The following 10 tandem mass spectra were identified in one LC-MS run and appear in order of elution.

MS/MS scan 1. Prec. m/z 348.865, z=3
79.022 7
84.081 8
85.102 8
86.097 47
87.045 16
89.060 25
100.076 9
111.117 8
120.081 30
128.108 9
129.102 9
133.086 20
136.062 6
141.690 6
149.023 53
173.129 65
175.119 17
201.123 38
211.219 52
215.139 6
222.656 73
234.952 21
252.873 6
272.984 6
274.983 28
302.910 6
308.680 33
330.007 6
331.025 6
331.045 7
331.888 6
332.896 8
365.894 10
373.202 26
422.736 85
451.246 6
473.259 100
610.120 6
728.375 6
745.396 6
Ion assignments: 175.119 = y1 +R, 222.656 = y3^2 +LR, 308.680 = y5^2 +GD, 745.396 = y6 +E, 373.202 = y6^2, 422.736 = y7^2 +V, 473.259 = y8^2 +T, 201.123 = b2 +VT, 728.375 = y6-17, 173.129 = a2, 86.097 = imm(L/I)
Top candidate: VTVEGDLRR (secure)
Elemental formula: C43H77N15O15; Intensity explained: 56%; Organism: Cupriavidus necator; Stretches of unproven order: G5-D6, L7-R8

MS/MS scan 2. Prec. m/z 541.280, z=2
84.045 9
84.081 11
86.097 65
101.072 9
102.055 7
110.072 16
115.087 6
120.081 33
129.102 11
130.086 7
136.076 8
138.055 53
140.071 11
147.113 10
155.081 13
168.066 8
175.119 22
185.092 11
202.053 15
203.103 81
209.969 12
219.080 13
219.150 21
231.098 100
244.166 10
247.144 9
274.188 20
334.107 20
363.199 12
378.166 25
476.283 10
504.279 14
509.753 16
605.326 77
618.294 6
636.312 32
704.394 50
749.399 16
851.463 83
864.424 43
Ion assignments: 175.119 = y1 +R, 274.188 = y2 +V, 504.279 = y4 +TE, 605.326 = y5 +T, 704.394 = y6 +V, 851.463 = y7 +F, 231.098 = b2 +TE, 378.166 = b3 +F, 203.103 = a2, 219.150 = int. FV-28, 247.144 = int. FV, 84.045 = imm(E-18), 102.055 = imm(E), 120.081 = imm(F)
Top candidate: TEFVTTEVR (secure)
Elemental formula: C47H76N12O17; Intensity explained: 55%; Organism: Cupriavidus necator; Stretches of unproven order: T1-E2, T6-E7

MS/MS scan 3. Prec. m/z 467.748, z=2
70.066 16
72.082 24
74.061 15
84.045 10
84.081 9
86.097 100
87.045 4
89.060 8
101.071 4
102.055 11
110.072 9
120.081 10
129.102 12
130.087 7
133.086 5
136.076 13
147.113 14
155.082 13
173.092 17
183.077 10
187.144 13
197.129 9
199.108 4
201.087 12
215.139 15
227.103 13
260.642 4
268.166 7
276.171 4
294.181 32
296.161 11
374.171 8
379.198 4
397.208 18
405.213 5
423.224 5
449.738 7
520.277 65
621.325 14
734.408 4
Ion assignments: 147.113 = y1 +K, 294.181 = y2 +F, 423.224 = y3 +E, 520.277 = y4 +P, 260.642 = y4^2, 621.325 = y5 +T, 734.408 = y6 +L, 201.087 = b2 +EA, 129.102 = y1-18, 130.087 = y1-17, 276.171 = y2-18, 405.213 = y3-18, 183.077 = b2-18, 296.161 = b3-18, 397.208 = b4-18, 102.055 = a1, 173.092 = a2, 187.144 = int. LT-28, 197.129 = int. LT-18, 199.108 = int. TP, 215.139 = int. LT, 227.103 = int. PE, 374.171 = int. PEF, 70.066 = imm(P), 74.061 = imm(T), 84.045 = imm(E-18), 84.081 = imm(K-17), 86.097 = imm(L/I), 120.081 = imm(F)
Top candidate: EALTPEFK (secure)
Elemental formula: C43H67N9O14; Intensity explained: 83%; Organism: Cupriavidus necator; Stretches of unproven order: E1-A2

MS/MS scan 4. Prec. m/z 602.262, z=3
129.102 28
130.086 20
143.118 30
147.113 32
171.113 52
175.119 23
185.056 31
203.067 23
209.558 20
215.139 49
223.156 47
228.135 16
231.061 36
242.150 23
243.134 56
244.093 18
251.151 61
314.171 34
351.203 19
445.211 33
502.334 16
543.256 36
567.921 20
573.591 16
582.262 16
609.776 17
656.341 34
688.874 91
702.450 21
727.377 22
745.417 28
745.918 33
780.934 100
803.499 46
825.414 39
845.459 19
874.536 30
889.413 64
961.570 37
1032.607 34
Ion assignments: 175.119 = y1 +R, 889.413 = y6, 445.211 = y6^2, 609.776 = y9^2 +NSQ, 231.061 = b2 +DD, 825.414 = y6-64, 203.067 = a2
Top candidate: DDENINSQPFM(ox)HWR (probable)
Elemental formula: C77H109N23O26S; Intensity explained: 17%; Stretches of unproven order: E3-I5, N6-Q8, P9-W13

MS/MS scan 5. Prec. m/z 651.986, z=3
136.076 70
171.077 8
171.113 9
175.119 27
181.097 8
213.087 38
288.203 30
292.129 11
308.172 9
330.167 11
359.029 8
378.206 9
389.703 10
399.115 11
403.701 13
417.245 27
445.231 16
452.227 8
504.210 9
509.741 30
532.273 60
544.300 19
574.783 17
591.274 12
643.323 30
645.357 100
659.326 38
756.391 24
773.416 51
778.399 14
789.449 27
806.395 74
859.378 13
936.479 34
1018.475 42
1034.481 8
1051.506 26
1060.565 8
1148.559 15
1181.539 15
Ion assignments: 175.119 = y1 +R, 288.203 = y2 +L, 417.245 = y3 +E, 532.273 = y4 +D, 645.357 = y5 +L, 773.416 = y6 +Q, 936.479 = y7 +Y, 1051.506 = y8 +D, 1148.559 = y9 +P, 574.783 = y9^2, 171.113 = b2 +VA, 308.172 = b3 +H, 445.231 = b4 +H, 544.300 = b5 +V, 659.326 = b6 +D, 330.167 = b6^2, 806.395 = b7 +F, 403.701 = b7^2, 452.227 = b8^2 +P, 1018.475 = b9 +D, 509.741 = b9^2, 1181.539 = b10 +Y, 591.274 = b10^2, 756.391 = y6-17, 378.206 = y6-18^2, 1034.481 = y8-17, 778.399 = a7, 213.087 = int. PD, 292.129 = int. YQ, 504.210 = int. PDYQ, 136.076 = imm(Y)
Top candidate: VAHHVDFPDYQLDELR (secure)
Elemental formula: C88H128N24O27; Intensity explained: 88%; Stretches of unproven order: V1-A2

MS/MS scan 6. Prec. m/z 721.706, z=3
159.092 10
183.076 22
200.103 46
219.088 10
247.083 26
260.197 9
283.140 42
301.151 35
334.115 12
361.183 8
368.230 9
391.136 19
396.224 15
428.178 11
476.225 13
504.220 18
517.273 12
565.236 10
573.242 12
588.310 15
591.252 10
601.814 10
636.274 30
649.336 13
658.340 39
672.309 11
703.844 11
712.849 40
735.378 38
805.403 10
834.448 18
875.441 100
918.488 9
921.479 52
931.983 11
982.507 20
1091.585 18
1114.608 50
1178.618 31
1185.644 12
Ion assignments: 260.197 = y2 +LK, 805.403 = y7, 918.488 = y8 +L, 1114.608 = y10 +PV, 1185.644 = y11 +A, 875.441 = y17^2, 931.983 = y18^2 +L, 982.507 = y19^2 +T, 200.103 = b2 +AQ, 301.151 = b3 +T, 183.076 = b2-17, 283.140 = b3-18, 396.224 = b4-18, 428.178 = int. PAGSD, 565.236 = int. PAGSDH, 159.092 = imm(W)
Top candidate: AQTLPAGSDHAPVLAC(cam)GAWLK (probable)
Elemental formula: C96H151N27O28S; Intensity explained: 47%; Organism: Cupriavidus necator; Stretches of unproven order: A1-Q2, P5-H10, P12-V13, A15-W19, L20-K21

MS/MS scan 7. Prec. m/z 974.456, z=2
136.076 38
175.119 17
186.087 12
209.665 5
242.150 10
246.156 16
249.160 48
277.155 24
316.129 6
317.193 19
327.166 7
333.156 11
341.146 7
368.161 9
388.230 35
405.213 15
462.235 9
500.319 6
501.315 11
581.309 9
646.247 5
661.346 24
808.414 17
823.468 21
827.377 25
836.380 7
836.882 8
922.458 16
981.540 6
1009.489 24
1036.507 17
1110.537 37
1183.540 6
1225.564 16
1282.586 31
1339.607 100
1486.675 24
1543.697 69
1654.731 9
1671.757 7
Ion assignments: 175.119 = y1 +R, 246.156 = y2 +A, 317.193 = y3 +A, 388.230 = y4 +A, 501.315 = y5 +I, 661.346 = y6 +C(cam), 808.414 = y7 +F, 922.458 = y8 +N, 1009.489 = y9 +S, 1110.537 = y10 +T, 1225.564 = y11 +D, 1282.586 = y12 +G, 1339.607 = y13 +G, 1486.675 = y14 +F, 1543.697 = y15 +G, 1671.757 = y16 +Q, 836.380 = y16^2, 277.155 = b2 +YL, 405.213 = b3 +Q, 462.235 = b4 +G, 1654.731 = y16-17, 827.377 = y16-18^2, 249.160 = a2, 186.087 = int. QG, 242.150 = int. LQ, 333.156 = int. QGF, 136.076 = imm(Y), 836.882 = y16^2 M+1
Top candidate: YLQGFGGDTSNFC(cam)IAAAR (secure)
Elemental formula: C85H126N24O27S; Intensity explained: 86%; Organism: Cupriavidus necator; Stretches of unproven order: Y1-L2

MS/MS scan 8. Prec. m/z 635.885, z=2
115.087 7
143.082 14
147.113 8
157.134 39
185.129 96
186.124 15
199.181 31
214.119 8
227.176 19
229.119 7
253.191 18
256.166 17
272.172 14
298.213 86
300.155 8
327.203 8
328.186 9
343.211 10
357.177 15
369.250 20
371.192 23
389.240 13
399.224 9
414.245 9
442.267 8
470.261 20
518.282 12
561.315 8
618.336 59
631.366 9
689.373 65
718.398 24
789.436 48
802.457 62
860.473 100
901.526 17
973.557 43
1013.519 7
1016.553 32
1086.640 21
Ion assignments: 147.113 = y1 +K, 389.240 = y3 +LE, 518.282 = y4 +E, 631.366 = y5 +L, 718.398 = y6 +S, 789.436 = y7 +A, 860.473 = y8 +A, 973.557 = y9 +L, 1086.640 = y10 +L, 185.129 = b2 +LA, 298.213 = b3 +L, 157.134 = a2, 115.087 = int. AA-28, 143.082 = int. AA, 199.181 = int. LL-28, 227.176 = int. LL, 256.166 = int. LAA, 369.250 = int. ALLA
Top candidate: LALLAASLELEK (secure)
Elemental formula: C58H103N13O18; Intensity explained: 59%; Organism: Cupriavidus necator; Stretches of unproven order: L1-A2, L10-E11

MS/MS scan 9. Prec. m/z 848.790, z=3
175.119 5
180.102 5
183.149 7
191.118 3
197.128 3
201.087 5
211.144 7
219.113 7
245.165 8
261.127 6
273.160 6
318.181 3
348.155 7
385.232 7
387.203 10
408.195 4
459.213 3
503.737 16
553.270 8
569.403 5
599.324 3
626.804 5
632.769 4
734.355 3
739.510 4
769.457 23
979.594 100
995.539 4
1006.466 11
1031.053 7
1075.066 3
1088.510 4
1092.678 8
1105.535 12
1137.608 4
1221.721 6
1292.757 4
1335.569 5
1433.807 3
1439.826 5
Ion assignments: 175.119 = y1 +R, 769.457 = y7, 385.232 = y7^2, 979.594 = y9 +PL, 1092.678 = y10 +L, 1221.721 = y11 +E, 1292.757 = y12 +A, 1439.826 = y13 +F, 261.127 = b2 +IM(ox), 408.195 = b3 +F, 734.355 = b6 +PTQ, 1006.466 = b9 +SNA, 1105.535 = b10 +V, 197.128 = b2-64, 1088.510 = b10-17, 183.149 = int. LP-28, 191.118 = int. FA-28, 201.087 = int. AE, 211.144 = int. LP, 219.113 = int. FA, 318.181 = int. AVF, 348.155 = int. FAE
Top candidate: IM(ox)FPTQSNAVFAELPLPAIEALR (secure)
Elemental formula: C117H186N28O33S; Intensity explained: 70%; Organism: Cupriavidus necator; Stretches of unproven order: I1-M2, P4-Q6, S7-A9, P15-L16, P17-L22

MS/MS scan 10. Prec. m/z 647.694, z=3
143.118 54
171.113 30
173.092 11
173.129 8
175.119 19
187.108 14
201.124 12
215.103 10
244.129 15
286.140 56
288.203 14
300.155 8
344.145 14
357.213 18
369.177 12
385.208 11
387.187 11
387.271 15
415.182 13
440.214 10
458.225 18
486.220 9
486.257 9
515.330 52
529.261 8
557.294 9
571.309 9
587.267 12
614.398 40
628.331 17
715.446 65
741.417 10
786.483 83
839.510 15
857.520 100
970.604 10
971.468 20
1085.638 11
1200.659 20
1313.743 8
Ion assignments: 175.119 = y1 +R, 288.203 = y2 +L, 387.271 = y3 +V, 515.330 = y4 +Q, 614.398 = y5 +V, 715.446 = y6 +T, 786.483 = y7 +A, 857.520 = y8 +A, 970.604 = y9 +I, 1085.638 = y10 +D, 1200.659 = y11 +D, 1313.743 = y12 +L, 171.113 = b2 +AV, 286.140 = b3 +D, 385.208 = b4 +V, 486.257 = b5 +T, 557.294 = b6 +A, 628.331 = b7 +A, 741.417 = b8 +L, 971.468 = b10 +DD, 839.510 = y8-18, 143.118 = a2, 357.213 = a4, 173.092 = int. TA, 173.129 = int. VT-28, 187.108 = int. VD-28, 201.124 = int. VT, 215.103 = int. VD, 244.129 = int. TAA, 300.155 = int. ALD, 344.145 = int. LDD, 387.187 = int. DVTA, 415.182 = int. ALDD
Top candidate: AVDVTAALDDIAATVQVLR (secure)
Elemental formula: C84H145N23O29; Intensity explained: 91%; Organism: Cupriavidus necator; Stretches of unproven order: A1-V2

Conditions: Derived from Cupriavidus necator H16. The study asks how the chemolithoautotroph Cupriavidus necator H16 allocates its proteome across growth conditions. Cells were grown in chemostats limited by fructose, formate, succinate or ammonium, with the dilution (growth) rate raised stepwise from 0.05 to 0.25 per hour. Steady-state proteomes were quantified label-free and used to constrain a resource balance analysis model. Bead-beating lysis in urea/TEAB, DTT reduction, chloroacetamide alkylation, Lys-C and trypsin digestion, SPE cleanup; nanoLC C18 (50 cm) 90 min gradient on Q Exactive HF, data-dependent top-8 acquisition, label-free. Conditions of this sample: strain: H16 (DSM 428); genome: GCA_000009285.2; material: whole cells; setting: chemostat steady state; medium: minimal medium, ammonium limitation (fructose carbon source); dilution rate: 0.25 per hour. The sample was digested using trypsin. Acquired on Q Exactive HF with HCD.